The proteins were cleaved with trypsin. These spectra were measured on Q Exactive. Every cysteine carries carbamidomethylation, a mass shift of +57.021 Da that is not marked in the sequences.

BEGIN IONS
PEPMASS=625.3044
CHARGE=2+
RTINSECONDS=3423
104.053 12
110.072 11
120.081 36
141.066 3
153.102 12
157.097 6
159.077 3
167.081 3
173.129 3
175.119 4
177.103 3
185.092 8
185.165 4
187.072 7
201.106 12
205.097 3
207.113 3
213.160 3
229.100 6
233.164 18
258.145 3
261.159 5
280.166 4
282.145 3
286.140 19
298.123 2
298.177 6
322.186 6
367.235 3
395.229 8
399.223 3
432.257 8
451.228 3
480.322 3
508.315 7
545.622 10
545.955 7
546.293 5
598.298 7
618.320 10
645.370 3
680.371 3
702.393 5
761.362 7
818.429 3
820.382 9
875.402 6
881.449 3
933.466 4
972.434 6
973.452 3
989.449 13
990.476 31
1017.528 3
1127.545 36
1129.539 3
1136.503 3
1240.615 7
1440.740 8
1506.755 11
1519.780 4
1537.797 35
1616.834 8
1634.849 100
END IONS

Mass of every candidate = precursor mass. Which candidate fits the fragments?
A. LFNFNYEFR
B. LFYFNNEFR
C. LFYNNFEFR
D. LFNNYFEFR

Chosen: D (LFNNYFEFR).

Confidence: 99%
Fragment ions:
120.081 → imm F
175.119 → y1
233.164 → a2
261.159 → b2
322.186 → y2
451.228 → y3
598.298 → y4
761.362 → y5
875.402 → y6
972.434 → y7-17
989.449 → y7
1136.503 → y8